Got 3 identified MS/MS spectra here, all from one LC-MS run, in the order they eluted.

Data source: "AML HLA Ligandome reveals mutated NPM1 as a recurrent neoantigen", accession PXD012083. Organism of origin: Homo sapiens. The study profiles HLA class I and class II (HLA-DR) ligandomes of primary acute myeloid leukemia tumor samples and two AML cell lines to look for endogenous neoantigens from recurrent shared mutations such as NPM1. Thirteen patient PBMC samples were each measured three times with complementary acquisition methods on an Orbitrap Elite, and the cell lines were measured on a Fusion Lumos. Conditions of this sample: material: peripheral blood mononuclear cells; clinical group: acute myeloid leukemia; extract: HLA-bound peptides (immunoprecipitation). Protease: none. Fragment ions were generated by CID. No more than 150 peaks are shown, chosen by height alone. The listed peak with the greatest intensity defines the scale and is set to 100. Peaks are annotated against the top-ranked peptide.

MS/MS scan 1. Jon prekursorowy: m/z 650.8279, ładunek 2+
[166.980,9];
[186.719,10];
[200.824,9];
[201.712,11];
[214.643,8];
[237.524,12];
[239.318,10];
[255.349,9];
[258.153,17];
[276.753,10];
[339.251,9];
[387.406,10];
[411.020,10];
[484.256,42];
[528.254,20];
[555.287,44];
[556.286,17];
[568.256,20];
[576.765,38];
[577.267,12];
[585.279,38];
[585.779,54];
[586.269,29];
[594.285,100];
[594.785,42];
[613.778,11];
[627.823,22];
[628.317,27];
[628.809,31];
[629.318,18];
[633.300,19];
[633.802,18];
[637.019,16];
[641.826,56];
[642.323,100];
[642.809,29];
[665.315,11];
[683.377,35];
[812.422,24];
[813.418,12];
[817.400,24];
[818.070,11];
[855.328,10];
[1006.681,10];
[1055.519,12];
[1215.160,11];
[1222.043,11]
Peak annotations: 817.400 (y7), 258.153 (b2), 484.256 (b4), 555.287 (b5), 683.377 (b6), 812.422 (b7), 1055.519 (b9), 528.254 (b9++), 585.279 (b10++), 576.765 (b10-NH3++), 641.826 (p-H2O++), 642.323 (p-NH3++), 556.286 (b5 isotope), 577.267 (b10-NH3++ isotope), 585.779 (b10++ isotope)
Candidates, best first:
1. RTPEAKENENI [99%]

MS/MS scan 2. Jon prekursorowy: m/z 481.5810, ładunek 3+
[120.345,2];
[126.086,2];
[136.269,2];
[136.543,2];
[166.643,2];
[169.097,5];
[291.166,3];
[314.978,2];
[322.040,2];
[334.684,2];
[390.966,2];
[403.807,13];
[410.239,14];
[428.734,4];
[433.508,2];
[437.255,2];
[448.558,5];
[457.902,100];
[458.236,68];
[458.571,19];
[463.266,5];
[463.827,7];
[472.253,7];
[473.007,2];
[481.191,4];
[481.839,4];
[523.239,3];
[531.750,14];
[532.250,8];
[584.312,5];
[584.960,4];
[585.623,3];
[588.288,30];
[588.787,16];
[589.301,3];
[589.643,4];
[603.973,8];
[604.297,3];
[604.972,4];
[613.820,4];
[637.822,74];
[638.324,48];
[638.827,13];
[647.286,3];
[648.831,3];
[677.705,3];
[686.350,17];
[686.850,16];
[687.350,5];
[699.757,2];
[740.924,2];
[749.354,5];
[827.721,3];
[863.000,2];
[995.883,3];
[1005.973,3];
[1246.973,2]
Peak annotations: 531.750 (y9++), 588.288 (y10++), 637.822 (y11++), 686.350 (y12++), 457.902 (y12+++), 169.097 (b2), 584.312 (b11++), 648.831 (b12++), 523.239 (y9-NH3++), 458.236 (y12+++ isotope), 458.571 (y12+++ 2nd isotope), 532.250 (y9++ isotope), 588.787 (y10++ isotope), 638.324 (y11++ isotope), 638.827 (y11++ 2nd isotope), 686.850 (y12++ isotope), 687.350 (y12++ 2nd isotope)
Candidates, best first:
1. APVISAEKAYHEQ [99%]

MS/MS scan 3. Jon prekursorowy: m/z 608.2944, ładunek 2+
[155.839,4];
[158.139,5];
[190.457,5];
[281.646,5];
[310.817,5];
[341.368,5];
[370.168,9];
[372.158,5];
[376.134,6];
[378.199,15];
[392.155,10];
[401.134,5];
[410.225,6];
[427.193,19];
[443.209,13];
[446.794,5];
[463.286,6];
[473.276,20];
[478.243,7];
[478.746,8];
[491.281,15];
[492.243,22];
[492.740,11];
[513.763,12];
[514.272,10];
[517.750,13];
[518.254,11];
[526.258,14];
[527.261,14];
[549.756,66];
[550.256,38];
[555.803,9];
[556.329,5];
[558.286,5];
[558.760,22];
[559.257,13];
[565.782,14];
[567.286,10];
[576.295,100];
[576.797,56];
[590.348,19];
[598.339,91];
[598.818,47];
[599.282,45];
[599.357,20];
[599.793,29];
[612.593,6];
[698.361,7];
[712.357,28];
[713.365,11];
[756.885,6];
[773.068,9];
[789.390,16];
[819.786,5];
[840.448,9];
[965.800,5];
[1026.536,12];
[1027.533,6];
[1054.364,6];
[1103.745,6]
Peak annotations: 370.168 (y3), 427.193 (y4), 526.258 (y5), 712.357 (y7), 840.448 (y8), 1026.536 (y9), 513.763 (y9++), 376.134 (b2), 789.390 (b6), 492.243 (b8++), 549.756 (b9++), 527.261 (b4-CH4SO), 576.295 (p-CH4SO++), 599.282 (p-H2O++), 599.793 (p-NH3++), 550.256 (b9++ isotope), 576.797 (p-CH4SO++ isotope), 713.365 (y7 isotope), 1027.533 (y9 isotope)
Candidates, best first:
1. [+42.0106]-M[+15.9949]WKSVVGHDV [99%]